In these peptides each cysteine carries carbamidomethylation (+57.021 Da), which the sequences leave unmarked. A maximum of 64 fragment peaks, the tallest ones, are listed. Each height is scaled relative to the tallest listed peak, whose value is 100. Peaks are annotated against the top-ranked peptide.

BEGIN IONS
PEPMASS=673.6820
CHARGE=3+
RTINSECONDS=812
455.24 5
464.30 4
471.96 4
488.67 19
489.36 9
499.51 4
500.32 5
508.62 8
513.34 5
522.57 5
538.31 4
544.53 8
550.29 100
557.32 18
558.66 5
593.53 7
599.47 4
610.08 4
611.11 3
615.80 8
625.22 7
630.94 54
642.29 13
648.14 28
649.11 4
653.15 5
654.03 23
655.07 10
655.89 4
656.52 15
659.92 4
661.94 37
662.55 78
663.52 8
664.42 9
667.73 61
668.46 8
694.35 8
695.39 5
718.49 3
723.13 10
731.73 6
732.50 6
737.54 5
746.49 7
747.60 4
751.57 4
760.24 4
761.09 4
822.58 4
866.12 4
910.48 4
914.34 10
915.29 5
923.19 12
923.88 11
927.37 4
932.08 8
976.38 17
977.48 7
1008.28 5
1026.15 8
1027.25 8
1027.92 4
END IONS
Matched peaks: 557.32 y5; 694.35 y6; 976.38 y9; 550.29 y14^3+; 630.94 y16^3+; 923.19 b16^2+; 723.13 b12-18^2+; 488.67 y9^2+ or b12^3+; 667.73 parent-18^3+; 977.48 y9 iso1
Proposed sequence: ELERRPYVPGQHGPNNR [high, 99%]
Modified residues: none; Formula: C86H135N31O26; Precursor error: +2.3 ppm; Intensity explained: 40%; Bond coverage: 6 of 16; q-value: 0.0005; Protein match: Small ribosomal subunit protein uS4 (rpsD, A0A2T5IR70); Location: 25-41; Measured neutral mass: 2018.024 Da

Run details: Sample species: Trichococcus patagoniensis. The proteins underwent trypsin digestion. Instrument = LTQ Orbitrap; fragmentation = CID. Fragment tolerance: 0.5 m/z.